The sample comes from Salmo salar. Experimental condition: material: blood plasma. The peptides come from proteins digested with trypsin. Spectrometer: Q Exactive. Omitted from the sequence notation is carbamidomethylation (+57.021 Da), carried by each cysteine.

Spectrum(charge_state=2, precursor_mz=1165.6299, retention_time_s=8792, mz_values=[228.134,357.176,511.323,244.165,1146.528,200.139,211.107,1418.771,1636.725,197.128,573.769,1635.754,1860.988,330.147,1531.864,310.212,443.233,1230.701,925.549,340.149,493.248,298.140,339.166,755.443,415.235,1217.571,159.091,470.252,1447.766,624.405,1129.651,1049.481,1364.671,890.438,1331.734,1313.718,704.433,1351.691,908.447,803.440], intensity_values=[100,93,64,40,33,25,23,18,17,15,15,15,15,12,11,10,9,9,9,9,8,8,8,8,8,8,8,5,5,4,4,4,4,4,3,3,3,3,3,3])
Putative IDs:
1. NLEIPTMISTTGFGIMLPGLPK, probability 99%
Mods: none; Explained intensity: 73%; Cleavages seen: 13 of 21; Protein match: Apolipoprotein B-100 (apoba, A0A1S3SQ44)
Assigned peaks:
244.17	y2
511.32	y5
624.41	y6
755.44	y7
925.55	y9
1129.65	y11
1230.70	y12
1331.73	y13
1418.77	y14
1531.86	y15
1860.99	y18
228.13	b2
357.18	b3
1313.72	y13-18
211.11	b2-17
339.17	b3-18
340.15	b3-17
200.14	a2
330.15	int(PTM)
415.24	int(GIML)
443.23	int(IPTM)